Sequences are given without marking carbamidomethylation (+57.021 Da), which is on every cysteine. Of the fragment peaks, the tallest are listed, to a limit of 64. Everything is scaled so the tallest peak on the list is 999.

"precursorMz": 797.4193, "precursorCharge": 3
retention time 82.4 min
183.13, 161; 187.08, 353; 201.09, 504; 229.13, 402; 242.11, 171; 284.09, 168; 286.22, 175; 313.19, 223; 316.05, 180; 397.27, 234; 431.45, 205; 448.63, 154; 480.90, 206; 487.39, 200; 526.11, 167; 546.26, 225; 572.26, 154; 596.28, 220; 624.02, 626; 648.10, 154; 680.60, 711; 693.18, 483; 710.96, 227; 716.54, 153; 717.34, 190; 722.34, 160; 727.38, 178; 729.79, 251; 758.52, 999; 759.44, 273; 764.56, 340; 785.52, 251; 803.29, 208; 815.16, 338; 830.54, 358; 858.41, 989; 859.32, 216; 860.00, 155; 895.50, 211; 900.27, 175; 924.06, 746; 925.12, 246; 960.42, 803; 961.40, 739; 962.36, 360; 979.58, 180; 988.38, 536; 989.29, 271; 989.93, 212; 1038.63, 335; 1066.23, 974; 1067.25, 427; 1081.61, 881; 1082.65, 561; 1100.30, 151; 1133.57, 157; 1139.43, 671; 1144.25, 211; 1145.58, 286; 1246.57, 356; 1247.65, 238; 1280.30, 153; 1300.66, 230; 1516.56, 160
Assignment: LN[+0.9840]GEEMSIGVITGKPVAFGGSLGR [98%]
Chemical formula: C104H172N28O34S
Calculated monoisotopic mass: 2389.2311 Da
Precursor mass error: +2.1 ppm
Bonds covered: 15 of 23
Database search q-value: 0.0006
Source protein: Glutamate dehydrogenase (gluD, D6GU59)
Taxon: Filifactor alocis
Measured neutral mass: 2389.236 Da
Order taken from the database: G13-K14, P15-A17, G19-R24
Peak assignments: y_6 = 546.26, y_7 = 693.18, y_10 = 960.42, y_12 = 1145.58, y_13 = 1246.57, y_13^2+ = 624.02, y_14^2+ = 680.60, y_15^2+ = 729.79, y_16^2+ = 758.52, y_17^2+ = 815.16, y_18^2+ = 858.41, y_19^2+ = 924.06, y_20^2+ = 988.38, y_22^2+ = 1081.61, y_23^2+ = 1139.43, b_2 = 229.13, b_3 = 286.22, b_5-H2O = 526.11, a_2 = 201.09, b_15^2+ or y_8 = 764.56, y_20-H2O^2+ or b_20^2+ = 979.58, y_13 isotope = 1247.65

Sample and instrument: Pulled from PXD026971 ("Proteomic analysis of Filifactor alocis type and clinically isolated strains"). The sample material stems from Filifactor alocis. The sample: material: cells; medium: fastidious anaerobe agar; time: 3 days; extract: tryptic digest (PreOmics iST). Cleaved with trypsin. Which instrument and fragmentation? Orbitrap Fusion and HCD. The fragment scans are low resolution (about ±0.5 m/z).